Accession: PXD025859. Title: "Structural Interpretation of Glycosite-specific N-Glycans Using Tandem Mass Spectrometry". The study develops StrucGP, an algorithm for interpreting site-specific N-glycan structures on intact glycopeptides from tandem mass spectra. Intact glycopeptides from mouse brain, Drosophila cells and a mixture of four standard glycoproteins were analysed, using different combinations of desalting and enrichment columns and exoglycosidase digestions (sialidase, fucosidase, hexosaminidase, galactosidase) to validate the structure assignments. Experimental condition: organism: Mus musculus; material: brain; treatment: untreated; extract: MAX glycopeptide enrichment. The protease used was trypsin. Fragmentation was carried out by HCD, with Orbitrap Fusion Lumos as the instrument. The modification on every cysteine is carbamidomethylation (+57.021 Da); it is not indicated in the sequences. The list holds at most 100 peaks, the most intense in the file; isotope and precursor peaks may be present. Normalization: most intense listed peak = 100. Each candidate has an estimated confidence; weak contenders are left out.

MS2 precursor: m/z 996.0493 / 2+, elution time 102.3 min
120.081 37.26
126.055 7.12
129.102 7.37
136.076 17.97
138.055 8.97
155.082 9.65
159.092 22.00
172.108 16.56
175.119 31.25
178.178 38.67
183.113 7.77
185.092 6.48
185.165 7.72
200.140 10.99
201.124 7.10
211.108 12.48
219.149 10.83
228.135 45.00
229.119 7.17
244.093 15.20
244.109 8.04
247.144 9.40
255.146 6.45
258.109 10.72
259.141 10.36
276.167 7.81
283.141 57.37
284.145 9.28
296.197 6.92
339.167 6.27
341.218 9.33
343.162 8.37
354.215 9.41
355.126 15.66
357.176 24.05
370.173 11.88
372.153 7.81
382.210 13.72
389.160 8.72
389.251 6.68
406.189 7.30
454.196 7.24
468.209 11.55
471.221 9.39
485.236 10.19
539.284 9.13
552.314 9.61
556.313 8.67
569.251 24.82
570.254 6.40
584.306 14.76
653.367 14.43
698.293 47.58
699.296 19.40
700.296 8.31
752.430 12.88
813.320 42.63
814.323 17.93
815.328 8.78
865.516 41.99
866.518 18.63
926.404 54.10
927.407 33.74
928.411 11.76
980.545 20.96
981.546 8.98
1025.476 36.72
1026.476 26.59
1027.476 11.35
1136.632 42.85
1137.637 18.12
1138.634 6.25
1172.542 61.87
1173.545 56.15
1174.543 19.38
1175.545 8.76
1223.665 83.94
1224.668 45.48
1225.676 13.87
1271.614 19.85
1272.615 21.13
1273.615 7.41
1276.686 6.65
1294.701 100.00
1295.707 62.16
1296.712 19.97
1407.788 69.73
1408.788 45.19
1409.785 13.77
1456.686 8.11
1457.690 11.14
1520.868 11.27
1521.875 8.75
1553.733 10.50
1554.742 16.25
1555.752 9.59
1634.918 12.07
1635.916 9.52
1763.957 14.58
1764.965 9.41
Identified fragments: 175.119 y1 +R; 276.167 y2 +T; 389.251 y3 +I; 552.314 y4 +Y; 653.367 y5 +T; 752.430 y6 +V; 865.516 y7 +L; 980.545 y8 +D; 1136.632 y10 +GV; 1223.665 y11 +S; 1294.701 y12 +A; 1407.788 y13 +L; 1520.868 y14 +L; 1634.918 y15 +N; 1763.957 y16 +E; 228.135 b2 +VQ; 357.176 b3 +E; 471.221 b4 +N; 584.306 b5 +L; 259.141 y2-NH3; 1276.686 y12-H2O; 211.108 b2-NH3; 339.167 b3-H2O; 454.196 b4-NH3; 200.140 a2; 556.313 a5; 183.113 internal VT-H2O; 201.124 internal VT; 229.119 internal DL; 244.093 internal EN; 258.109 internal QE; 341.218 internal NLL; 372.153 internal QEN; 485.236 internal QENL; 136.076 imm(Y); 866.518 y7 13C; 981.546 y8 13C; 1137.637 y10 13C; 1138.634 y10 13C2; 1224.668 y11 13C; 1225.676 y11 13C2; 1295.707 y12 13C; 1296.712 y12 13C2; 1408.788 y13 13C; 1409.785 y13 13C2; 1521.875 y14 13C; 1635.916 y15 13C; 1764.965 y16 13C
Potential peptides:
#1 VQENLLASGVDLVTYITR | near certain
Chemical formula: C88H147N23O29 | Monoisotopic mass: 1990.0735 Da | Explained intensity: 51% | Bond coverage: 15 of 17 | Protein: V-type proton ATPase subunit C 1 (Atp6v1c1, Q9Z1G3) | Location: 87-104 | Species: Mus musculus
Likely interfering peptide: LNDSYSCLGWFSPGQVFVLDEYCAR (3+), giving 343.162 b3; 406.189 y3; 569.251 y4; 698.293 y5; 813.320 y6; 926.404 y7; 1025.476 y8; 1172.542 y9; 1271.614 y10; 1456.686 y12